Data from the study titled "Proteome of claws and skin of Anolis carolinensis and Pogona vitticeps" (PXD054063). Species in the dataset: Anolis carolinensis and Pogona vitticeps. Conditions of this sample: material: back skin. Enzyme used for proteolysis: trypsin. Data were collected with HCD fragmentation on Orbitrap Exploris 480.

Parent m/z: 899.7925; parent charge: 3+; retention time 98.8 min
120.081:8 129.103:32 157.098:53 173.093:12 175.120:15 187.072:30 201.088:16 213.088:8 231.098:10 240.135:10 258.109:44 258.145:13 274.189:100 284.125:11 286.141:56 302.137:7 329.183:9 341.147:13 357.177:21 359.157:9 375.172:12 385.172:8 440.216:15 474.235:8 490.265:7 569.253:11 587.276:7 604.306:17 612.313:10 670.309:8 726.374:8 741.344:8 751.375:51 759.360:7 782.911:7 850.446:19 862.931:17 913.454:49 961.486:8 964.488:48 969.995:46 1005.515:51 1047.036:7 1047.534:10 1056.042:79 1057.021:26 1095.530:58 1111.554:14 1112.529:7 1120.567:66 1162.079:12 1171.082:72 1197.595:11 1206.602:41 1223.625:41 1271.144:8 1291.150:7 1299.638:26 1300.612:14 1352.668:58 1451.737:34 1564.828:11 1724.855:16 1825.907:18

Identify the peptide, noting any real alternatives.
{"VGEATETALTC(cam)LVEKMNVFNTDVR": 0.90}

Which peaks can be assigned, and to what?
y2 274.189
y18(2+) 1056.042
y20(2+) 1171.082
y19(2+) 1120.567
y9 1095.530
y11 1352.668
b3 286.141
b2 157.098
y6 751.375
y17(2+) 1005.515
y15(2+) 913.454
y8 964.488
y16(2+) 969.995
int(GEA) 258.109
y10 1223.625
y21(2+) 1206.602
y12 1451.737
a2 129.103
int(GE) 187.072
y23(2+) 1299.638
b4 357.177
y7 850.446
y15 1825.907
y14(2+) 862.931
y5 604.306
int(EA) 201.088
y14 1724.855
y1 175.120
b5-H2O 440.216
y19-H2O(2+) 1111.554
a3 258.145
y20-H2O(2+) 1162.079
int(AT) 173.093
int(LTC(cam)) 375.172
y21-H2O(2+) 1197.595
y13 1564.828
b6-H2O 569.253
int(EAT-H2O) 284.125
y18-H2O(2+) M+1 1047.534
y10(2+) 612.313
int(TE) 231.098
int(GEAT) 359.157
a4 329.183
imm. F 120.081
int(TE-H2O) 213.088
y16-NH3(2+) 961.486
b8-H2O 741.344
b7-H2O 670.309
y8-NH3(2+) 474.235
y12(2+) 726.374
b8 759.360
y4 490.265
y13(2+) 782.911
int(EAT) 302.137
y18-H2O(2+) 1047.036
b6 587.276